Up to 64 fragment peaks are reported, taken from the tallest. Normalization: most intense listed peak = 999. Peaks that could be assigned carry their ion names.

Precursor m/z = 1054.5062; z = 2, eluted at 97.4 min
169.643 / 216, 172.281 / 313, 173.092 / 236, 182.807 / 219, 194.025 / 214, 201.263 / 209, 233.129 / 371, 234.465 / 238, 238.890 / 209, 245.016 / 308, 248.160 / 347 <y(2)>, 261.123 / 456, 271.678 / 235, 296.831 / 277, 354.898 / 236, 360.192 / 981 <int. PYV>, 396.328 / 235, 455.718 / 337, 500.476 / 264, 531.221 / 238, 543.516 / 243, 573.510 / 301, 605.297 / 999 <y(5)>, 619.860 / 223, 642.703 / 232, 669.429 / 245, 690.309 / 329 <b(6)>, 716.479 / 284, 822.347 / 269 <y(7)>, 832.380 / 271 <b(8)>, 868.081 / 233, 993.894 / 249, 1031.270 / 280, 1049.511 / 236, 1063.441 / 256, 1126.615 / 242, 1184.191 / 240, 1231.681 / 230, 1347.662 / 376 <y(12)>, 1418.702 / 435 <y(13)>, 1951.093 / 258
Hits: {"TNDPYVAALDLIGC(cam)PMETK": "fairly confident, 90%"}
Mods: carbamidomethylation on C14 | Molecular formula: C91H146N22O31S2 | Monoisotopic mass: 2106.9966 Da | Mass error: +0.6 ppm | Cleavages seen: 6 of 18 | Neutral mass: 2106.998 Da | Residues the ladder does not order: T1-V6, L9-I12, G13-C14, P15-E17, T18-K19

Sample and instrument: Peptides were generated by digestion with trypsin. MS instrument: Q Exactive.